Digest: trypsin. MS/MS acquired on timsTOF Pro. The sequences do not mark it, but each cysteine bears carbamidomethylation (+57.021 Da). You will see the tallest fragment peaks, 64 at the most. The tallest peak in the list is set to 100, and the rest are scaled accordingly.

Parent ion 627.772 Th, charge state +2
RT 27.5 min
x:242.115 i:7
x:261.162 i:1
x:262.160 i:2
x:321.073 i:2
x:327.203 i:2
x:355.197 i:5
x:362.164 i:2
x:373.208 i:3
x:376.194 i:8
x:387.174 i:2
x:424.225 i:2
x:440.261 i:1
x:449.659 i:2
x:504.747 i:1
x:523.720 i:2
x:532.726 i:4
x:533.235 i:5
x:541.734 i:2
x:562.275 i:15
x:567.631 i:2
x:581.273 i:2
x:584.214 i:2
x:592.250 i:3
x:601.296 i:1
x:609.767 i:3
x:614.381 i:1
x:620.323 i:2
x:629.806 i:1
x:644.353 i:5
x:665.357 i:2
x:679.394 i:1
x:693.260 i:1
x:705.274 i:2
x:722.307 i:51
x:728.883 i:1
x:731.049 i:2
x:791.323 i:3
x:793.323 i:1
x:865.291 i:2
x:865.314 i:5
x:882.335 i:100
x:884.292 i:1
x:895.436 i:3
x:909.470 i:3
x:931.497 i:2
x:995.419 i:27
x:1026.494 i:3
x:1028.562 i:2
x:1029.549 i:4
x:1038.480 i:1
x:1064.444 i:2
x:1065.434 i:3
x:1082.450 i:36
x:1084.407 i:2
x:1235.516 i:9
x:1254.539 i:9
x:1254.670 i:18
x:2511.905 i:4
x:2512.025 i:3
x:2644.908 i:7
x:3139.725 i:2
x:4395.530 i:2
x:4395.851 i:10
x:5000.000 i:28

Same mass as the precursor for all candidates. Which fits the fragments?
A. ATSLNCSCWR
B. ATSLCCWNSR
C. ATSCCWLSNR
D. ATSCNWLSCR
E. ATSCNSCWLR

B (ATSLCCWNSR).

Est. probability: 0.99
Peak labels: 242.115 = b3-H2O | 355.197 = b4-H2O | 373.208 = b4 | 376.194 = y3 | 532.726 = y8-H2O^2 | 533.235 = b5 | 541.734 = y8^2 | 562.275 = y4 | 592.250 = y9^2 | 693.260 = b6 | 705.274 = y5-NH3 | 722.307 = y5 | 865.314 = y6-NH3 | 882.335 = y6 | 995.419 = y7 | 1064.444 = y8-H2O | 1065.434 = y8-NH3 | 1082.450 = y8 | 1254.539 = precursor